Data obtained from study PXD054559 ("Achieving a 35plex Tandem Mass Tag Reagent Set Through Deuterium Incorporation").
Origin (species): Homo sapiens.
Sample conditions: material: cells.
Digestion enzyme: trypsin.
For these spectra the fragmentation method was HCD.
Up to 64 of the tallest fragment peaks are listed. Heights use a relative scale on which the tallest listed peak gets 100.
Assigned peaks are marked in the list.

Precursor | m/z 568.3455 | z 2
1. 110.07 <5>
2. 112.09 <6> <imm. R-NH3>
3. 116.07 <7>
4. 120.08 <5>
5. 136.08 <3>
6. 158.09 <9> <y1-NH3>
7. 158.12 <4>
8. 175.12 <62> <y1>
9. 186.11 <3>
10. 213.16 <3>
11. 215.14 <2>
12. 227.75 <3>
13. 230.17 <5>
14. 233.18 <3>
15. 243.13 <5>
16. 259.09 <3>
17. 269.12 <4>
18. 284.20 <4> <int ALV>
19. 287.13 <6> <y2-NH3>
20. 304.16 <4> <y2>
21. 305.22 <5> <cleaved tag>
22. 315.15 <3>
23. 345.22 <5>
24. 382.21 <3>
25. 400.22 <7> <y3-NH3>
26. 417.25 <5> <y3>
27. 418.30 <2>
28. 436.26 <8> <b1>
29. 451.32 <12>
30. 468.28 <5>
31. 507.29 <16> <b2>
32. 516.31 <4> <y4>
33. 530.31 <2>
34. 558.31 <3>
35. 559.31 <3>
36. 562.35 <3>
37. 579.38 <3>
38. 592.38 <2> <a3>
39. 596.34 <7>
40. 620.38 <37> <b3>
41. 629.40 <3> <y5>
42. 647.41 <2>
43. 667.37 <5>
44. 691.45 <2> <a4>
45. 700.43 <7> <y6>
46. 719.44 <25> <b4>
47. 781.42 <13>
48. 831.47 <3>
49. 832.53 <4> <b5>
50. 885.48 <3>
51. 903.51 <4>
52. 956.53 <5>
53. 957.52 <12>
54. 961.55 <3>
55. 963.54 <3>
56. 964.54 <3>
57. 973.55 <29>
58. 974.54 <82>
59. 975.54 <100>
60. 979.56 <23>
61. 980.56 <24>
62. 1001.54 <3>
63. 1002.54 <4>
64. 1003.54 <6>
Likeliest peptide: (+304.21)-MALVLER, high, 99%
Modified residues: a TMTpro tag on the N-terminus
Molecular formula: C44[13C]7H91N11[15N]2O13S
Monoisotopic mass: 1134.6756 Da
Error: +0.8 ppm
Intensity explained: 33%
Cleavages seen: 6 of 6
Protein match: Triokinase/FMN cyclase (TKFC, Q3LXA3)
Location: 374-380
Organism: Homo sapiens
Order taken from the database: none